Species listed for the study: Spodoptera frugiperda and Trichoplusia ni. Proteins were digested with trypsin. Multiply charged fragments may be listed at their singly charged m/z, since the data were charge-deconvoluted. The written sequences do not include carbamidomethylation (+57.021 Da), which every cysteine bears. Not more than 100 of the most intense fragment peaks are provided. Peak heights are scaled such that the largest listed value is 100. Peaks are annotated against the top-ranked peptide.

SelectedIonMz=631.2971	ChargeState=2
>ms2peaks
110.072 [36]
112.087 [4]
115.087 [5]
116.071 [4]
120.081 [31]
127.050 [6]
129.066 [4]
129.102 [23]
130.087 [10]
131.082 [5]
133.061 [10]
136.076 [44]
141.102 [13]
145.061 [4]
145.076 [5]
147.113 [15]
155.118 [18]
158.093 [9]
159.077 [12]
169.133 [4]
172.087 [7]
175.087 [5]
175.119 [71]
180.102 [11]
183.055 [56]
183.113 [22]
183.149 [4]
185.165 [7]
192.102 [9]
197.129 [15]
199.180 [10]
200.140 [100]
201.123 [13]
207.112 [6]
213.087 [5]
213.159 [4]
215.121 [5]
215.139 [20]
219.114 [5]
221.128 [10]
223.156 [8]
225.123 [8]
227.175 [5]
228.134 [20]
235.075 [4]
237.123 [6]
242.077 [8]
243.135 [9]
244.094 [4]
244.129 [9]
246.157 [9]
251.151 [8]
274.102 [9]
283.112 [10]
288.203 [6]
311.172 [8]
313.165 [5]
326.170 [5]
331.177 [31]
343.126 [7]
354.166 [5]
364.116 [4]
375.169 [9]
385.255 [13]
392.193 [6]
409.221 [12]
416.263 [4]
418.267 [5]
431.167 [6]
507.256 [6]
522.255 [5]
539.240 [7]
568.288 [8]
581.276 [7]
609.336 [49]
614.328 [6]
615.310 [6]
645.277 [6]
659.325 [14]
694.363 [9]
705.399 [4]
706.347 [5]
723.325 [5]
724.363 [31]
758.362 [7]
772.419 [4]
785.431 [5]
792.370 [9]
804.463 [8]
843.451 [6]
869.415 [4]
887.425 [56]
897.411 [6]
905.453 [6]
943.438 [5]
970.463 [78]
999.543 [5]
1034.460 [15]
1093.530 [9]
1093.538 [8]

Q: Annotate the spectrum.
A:
Imm-R-NH3: 112.087
Imm-Y: 136.076
y1-NH3: 158.093
y1: 175.119
a2: 200.140
b2: 228.134
y2: 246.157
b3-CH4SO: 311.172
b3: 375.169
y3-NH3: 392.193
y3: 409.221
y5: 609.336
y6-H2O: 706.347
y6: 724.363
y7-H2O: 869.415
y7: 887.425
y8-CH4SO: 970.463
y8: 1034.460

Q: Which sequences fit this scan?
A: NIM(+15.99)YDSLYAR
Assignment confidence: 0.99

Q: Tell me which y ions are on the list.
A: y1, y2, y3, y5, y6, y7 and y8.

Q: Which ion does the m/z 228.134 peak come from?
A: The peak at m/z 228.134 belongs to b2, i.e. the first 2 residues (NI), charge 1+.

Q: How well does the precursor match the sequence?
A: The calculated m/z is 631.2977, so the error is -1.0 ppm.